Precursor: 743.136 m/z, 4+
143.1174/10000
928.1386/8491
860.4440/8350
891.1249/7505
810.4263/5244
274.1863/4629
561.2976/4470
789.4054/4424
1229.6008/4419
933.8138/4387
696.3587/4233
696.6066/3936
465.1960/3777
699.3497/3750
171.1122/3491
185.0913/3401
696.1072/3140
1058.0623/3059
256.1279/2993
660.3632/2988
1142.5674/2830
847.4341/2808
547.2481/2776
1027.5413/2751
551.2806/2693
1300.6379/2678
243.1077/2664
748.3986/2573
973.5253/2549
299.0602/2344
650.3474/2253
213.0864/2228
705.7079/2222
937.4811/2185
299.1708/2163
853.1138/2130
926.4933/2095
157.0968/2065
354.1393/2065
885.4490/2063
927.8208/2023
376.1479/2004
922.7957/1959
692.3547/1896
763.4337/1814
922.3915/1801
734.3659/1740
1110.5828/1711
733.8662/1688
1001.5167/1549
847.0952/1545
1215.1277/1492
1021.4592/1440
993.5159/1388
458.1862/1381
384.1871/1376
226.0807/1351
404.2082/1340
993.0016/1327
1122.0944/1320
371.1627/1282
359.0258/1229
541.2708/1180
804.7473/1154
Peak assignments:
y2 274.1863
y5 561.2976
y6 660.3632
y7 789.4054
y8 860.4440
y9 973.5253
y10 1110.5828
y16++ 937.4811
y17++ 1001.5167
y18++ 1058.0623
y18+++ 705.7079
y19++ 1122.0944
y19+++ 748.3986
y20++ 1215.1277
y20+++ 810.4263
y21+++ 853.1138
y22+++ 891.1249
y23+++ 933.8138
b2 171.1122
b3 299.1708
b5 541.2708
y17-NH3++ 993.0016
a2 143.1174
int QN 243.1077
Hits:
* AVQNQWQLQQEKHLQHLAEVSAEVR - almost certain, 99%
Modified residues: none | Elemental formula: C129H205N41O40 | Theoretical neutral mass: 2968.5268 Da | Explained intensity: 46% | Protein: Outer kinetochore KNL1 complex subunit ZWINT (ZWINT, O95229) | Location: 151-175 | Organism: Homo sapiens | Neutral mass: 2968.515 Da | Order not shown by the fragments: A1-V2, Q10-Q15, S21-E23, V24-R25

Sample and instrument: The origin of the sample is Homo sapiens. Enzyme: trypsin. Fragmentation by HCD.